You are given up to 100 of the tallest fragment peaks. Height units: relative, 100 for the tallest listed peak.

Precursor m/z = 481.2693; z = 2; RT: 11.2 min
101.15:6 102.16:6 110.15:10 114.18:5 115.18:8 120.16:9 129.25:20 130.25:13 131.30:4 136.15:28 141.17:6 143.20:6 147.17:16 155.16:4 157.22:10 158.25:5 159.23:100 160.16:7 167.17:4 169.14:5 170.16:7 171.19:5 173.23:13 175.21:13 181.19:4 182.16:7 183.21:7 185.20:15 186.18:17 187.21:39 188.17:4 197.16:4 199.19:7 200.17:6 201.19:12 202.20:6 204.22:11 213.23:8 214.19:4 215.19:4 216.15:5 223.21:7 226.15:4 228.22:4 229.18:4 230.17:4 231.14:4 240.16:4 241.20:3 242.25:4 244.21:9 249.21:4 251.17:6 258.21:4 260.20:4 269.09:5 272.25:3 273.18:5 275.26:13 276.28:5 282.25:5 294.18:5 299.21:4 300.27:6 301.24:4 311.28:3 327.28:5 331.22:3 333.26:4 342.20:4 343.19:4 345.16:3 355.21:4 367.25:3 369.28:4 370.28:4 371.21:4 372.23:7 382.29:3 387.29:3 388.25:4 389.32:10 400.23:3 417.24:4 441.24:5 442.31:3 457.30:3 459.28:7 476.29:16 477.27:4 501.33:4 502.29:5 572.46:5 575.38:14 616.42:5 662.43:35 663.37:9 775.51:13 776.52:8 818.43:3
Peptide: SVISVSNAGK
Estimated confidence: 99%
Also possible: none
Modified residues: none | Chemical formula: C40H72N12O15 | Mass error: +0.0 ppm | Bond coverage: 8 of 9 | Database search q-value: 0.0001 | Taxon: Apis mellifera | Precursor neutral mass: 960.524 Da | Order taken from the database: S1-V2
Labelled peaks: a2 159.23, b2 187.21, y7 662.43, y1-H2O 129.25, y2-H2O 186.18, y5 476.29, y1 147.17, y6 575.38, y3 275.26, y8 775.51, y2 204.22, y4 389.32, y7 isotope 663.37, y8 isotope 776.52, y5-NH3 459.28, y4-NH3 372.23, b3 300.27, b3-H2O 282.25, b2-H2O 169.14, b4-H2O 369.28, y5 isotope 477.27, y3-NH3 258.21, a3 272.25, b4 387.29

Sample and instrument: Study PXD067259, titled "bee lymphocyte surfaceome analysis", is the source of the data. The sample is from Apis mellifera. Conditions of this sample: material: hemocytes; extract: cell-surface tryptic shaving peptides. The digest was prepared with trypsin. Note that the data were acquired on Orbitrap Exploris 240 with HCD fragmentation. Fragment tolerance: 0.5 m/z.